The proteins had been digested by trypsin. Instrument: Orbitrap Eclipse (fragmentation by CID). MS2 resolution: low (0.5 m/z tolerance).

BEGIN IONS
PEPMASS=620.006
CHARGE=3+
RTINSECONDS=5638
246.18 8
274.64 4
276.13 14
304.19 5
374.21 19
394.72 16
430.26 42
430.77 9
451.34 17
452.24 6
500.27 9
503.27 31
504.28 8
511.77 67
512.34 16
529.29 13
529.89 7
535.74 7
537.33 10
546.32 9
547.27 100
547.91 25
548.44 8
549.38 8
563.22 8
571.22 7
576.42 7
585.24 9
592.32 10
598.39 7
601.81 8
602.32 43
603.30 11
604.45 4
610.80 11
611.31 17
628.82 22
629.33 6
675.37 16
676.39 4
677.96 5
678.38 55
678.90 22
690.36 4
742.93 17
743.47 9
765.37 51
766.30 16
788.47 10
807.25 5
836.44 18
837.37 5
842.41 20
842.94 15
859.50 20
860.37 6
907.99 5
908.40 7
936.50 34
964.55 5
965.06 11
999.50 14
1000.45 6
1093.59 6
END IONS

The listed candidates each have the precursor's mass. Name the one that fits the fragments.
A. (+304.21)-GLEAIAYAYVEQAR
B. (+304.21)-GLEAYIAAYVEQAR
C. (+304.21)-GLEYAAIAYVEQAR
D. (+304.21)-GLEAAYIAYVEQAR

The answer is A, (+304.21)-GLEAIAYAYVEQAR. b and y ion matches: 15 for A, 10 for B, 9 for C and 10 for D.

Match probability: 99%
Fragment annotation:
| m/z | ion |
|---|---|
| 246.18 | y2 |
| 374.21 | y3 |
| 394.72 | b5²⁺ |
| 430.26 | b6²⁺ |
| 500.27 | y8²⁺ |
| 503.27 | y4 |
| 504.28 | y4 M+1 |
| 511.77 | b7²⁺ |
| 535.74 | y9²⁺ |
| 547.27 | b8²⁺ |
| 576.42 | a3 |
| 585.24 | y5-NH3 |
| 592.32 | y10²⁺ |
| 602.32 | y5 |
| 603.30 | y5 M+1 |
| 628.82 | b9²⁺ |
| 675.37 | b4 |
| 676.39 | b4 M+1 |
| 678.38 | b10²⁺ |
| 742.93 | b11²⁺ |
| 765.37 | y6 |
| 766.30 | y6 M+1 |
| 788.47 | b5 |
| 836.44 | y7 |
| 837.37 | y7 M+1 |
| 842.41 | b13²⁺ |
| 859.50 | b6 |
| 860.37 | b6 M+1 |
| 999.50 | y8 |
| 1000.45 | y8 M+1 |
| 1093.59 | b8 |